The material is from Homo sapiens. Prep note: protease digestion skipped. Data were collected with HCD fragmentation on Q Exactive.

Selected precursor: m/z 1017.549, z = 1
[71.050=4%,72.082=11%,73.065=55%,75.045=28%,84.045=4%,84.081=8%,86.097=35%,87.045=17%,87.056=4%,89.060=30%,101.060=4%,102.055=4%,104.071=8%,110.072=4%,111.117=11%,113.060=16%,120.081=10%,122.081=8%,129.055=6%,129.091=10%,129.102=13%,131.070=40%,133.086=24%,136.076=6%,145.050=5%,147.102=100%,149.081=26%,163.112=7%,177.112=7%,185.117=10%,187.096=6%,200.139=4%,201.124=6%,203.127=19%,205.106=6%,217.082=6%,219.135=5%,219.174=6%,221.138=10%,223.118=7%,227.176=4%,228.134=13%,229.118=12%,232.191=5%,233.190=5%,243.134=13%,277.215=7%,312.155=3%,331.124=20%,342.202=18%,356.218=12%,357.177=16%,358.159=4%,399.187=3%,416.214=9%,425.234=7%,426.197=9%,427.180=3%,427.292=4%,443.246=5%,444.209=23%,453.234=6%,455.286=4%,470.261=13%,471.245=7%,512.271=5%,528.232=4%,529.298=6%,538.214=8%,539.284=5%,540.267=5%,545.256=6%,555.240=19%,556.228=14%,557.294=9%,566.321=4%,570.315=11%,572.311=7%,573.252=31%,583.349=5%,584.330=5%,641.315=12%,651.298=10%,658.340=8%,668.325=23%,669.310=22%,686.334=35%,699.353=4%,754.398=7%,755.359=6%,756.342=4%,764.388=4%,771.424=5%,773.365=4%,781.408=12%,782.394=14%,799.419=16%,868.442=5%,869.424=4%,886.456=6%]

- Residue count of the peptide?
  Number of residues: 9.

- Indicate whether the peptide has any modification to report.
  None to report.

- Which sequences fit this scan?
  SENLELLSL, firm

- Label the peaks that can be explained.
  y2 219.14 | b2 217.08 | b3 331.12 | b4 444.21 | b5 573.25 | b6 686.33 | b7 799.42 | b8 886.46 | y2-H2O 201.12 | y4-H2O 427.29 | b4-H2O 426.20 | b4-NH3 427.18 | b5-H2O 555.24 | b5-NH3 556.23 | b6-H2O 668.33 | b6-NH3 669.31 | b7-H2O 781.41 | b7-NH3 782.39 | b8-H2O 868.44 | b8-NH3 869.42 | a4 416.21 | a5 545.26 | a6 658.34 | a7 771.42 | internal LEL 356.22 | internal ENL 357.18 | internal ELLS 443.25 | internal NLEL 470.26 | imm E-H2O 84.05 | imm L/I 86.10 | imm N 87.06 | imm E 102.06

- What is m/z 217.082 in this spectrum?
  The peak at m/z 217.082 comes from b2, that is, the first 2 residues (SE), charge 1+.

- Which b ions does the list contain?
  b2, b3, b4, b5, b6, b7 and b8.

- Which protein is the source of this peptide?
  Hyccin (HYCC1, Q9BYI3), residues 415 to 423.